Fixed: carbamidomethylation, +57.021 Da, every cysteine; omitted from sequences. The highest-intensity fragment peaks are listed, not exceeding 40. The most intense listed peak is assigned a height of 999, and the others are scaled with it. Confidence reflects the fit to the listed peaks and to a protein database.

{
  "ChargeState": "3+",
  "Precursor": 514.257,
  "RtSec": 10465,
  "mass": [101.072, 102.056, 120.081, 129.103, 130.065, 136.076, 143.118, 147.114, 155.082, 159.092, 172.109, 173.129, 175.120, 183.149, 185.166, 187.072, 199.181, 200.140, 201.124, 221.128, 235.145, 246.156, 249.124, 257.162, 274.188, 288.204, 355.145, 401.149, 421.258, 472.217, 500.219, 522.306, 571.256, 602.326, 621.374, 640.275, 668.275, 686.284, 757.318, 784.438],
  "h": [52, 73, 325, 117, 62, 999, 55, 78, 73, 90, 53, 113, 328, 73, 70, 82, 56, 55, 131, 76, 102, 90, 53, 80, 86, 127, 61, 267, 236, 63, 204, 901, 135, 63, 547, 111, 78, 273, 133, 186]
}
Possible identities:
  PGMDVADAYVTFVR [99%]
Modifications: none | Molecular formula: C69H105N17O21S | Theoretical neutral mass: 1539.7392 Da | Backbone bonds with an ion: 11 of 13 | Species: Homo sapiens | Residues the ladder does not order: P1-G2, M3-D4
Assignments:
y1: 175.12
y2: 274.19
y3: 421.26
y4: 522.31
y5: 621.37
y6: 784.44
b2: 155.08
b4: 401.15
b5: 500.22
b6: 571.26
b7: 686.28
b8: 757.32
y2-NH3: 257.16
b7-H2O: 668.28
int(VT-CO): 173.13
int(AD): 187.07
int(VT): 201.12
int(TF-CO): 221.13
int(TF): 249.12
imm(F): 120.08
imm(Y): 136.08

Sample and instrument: Taxonomy: Homo sapiens. Sample details: material: colorectal tissue, microdissected cells (FFPE); clinical group: adenoma. Proteins were digested with trypsin. Tandem mass spectra were obtained by HCD.